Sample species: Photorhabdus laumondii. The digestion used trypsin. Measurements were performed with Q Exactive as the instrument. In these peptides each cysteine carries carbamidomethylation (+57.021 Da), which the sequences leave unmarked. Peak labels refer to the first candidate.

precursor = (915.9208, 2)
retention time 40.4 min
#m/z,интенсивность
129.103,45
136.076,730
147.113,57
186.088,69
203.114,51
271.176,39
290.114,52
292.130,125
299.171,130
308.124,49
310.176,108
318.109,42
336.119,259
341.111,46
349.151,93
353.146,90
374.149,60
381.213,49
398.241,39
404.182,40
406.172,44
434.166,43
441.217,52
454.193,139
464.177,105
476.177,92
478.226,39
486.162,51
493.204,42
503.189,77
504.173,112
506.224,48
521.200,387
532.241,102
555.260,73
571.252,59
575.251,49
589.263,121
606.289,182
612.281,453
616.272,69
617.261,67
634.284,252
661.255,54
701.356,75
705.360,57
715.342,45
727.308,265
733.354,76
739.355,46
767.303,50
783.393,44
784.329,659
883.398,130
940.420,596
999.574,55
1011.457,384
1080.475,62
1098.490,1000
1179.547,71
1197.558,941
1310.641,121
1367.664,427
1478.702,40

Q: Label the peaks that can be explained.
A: 129.103 = y1-18, 136.076 = imm(Y), 147.113 = y1, 186.088 = internal QG, 292.130 = internal YQ, 299.171 = internal QGI, 308.124 = a3, 310.176 = y2, 318.109 = b3-18, 336.119 = b3, 349.151 = internal GYQ, 398.241 = internal QGIV, 406.172 = internal GYQG, 441.217 = y3, 464.177 = b4, 493.204 = a5, 503.189 = b5-18, 504.173 = b5-17, 521.200 = b5, 555.260 = y4, 606.289 = a6, 612.281 = y5, 616.272 = b6-18, 617.261 = b6-17, 634.284 = b6, 705.360 = a7, 715.342 = b7-18, 727.308 = y6, 733.354 = b7, 739.355 = y15-18^2, 767.303 = y7-17, 784.329 = y7, 883.398 = y8, 940.420 = y9, 1011.457 = y10, 1080.475 = y11-18, 1098.490 = y11, 1179.547 = y12-18, 1197.558 = y12, 1310.641 = y13, 1367.664 = y14, 1478.702 = y15-17

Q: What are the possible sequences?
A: DGYQGIVSAGVGN[+0.9840]GNMYK (99%)

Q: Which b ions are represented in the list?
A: b3, b4, b5, b6 and b7.

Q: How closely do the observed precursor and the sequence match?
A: The theoretical m/z is 915.9200, which gives an error of +0.9 ppm.

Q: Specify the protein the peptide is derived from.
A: asparaginase (ansB, A0A6L9JHK8), residues 255 to 272.

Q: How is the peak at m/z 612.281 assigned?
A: The ion at m/z 612.281 is y5, corresponding to the last 5 residues (GNMYK), charge 1+.